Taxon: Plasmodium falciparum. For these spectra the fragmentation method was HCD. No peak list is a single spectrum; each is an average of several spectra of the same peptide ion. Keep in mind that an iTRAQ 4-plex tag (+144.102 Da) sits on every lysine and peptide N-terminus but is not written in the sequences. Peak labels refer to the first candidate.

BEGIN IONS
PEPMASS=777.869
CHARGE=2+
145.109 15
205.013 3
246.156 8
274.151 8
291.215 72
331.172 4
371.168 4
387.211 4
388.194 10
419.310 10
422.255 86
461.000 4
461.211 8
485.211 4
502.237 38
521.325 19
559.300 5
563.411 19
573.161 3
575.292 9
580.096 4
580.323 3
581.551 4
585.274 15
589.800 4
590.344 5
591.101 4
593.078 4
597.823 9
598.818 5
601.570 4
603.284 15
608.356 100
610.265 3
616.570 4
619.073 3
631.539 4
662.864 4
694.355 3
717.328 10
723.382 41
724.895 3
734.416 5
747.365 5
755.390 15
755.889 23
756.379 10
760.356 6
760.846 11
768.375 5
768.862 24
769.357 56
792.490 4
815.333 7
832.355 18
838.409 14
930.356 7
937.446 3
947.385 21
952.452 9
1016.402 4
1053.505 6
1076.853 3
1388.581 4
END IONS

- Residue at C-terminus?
  K (lysine).

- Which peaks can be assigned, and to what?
  y1 +K (291.22), y2 +M (422.26), y3 +V (521.33), y4 +S (608.36), y5 +D (723.38), y6 +D (838.41), y7 +N (952.45), y8 +T (1053.51), b1 +E (274.15), b2 +N (388.19), b3 +N (502.24), b4 +T (603.28), b5 +N (717.33), b6 +D (832.36), b7 +D (947.39), y4-H2O (590.34), b2-NH3 (371.17), b3-NH3 (485.21), b4-H2O (585.27), b6-NH3 (815.33), b7-NH3 (930.36), b8-H2O (1016.40), a1 (246.16), a4 (575.29), precursor-H2O^2+ (768.86), precursor-NH3^2+ (769.36), tag ion (145.11)

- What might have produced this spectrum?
  ENNTNDDSVMK (confident)

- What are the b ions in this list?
  b1, b2, b3, b4, b5, b6 and b7.

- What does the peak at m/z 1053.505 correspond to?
  What appears at m/z 1053.505 is y8, namely the last 8 residues (TNDDSVMK), charge 1+.

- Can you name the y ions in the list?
  y1, y2, y3, y4, y5, y6, y7 and y8.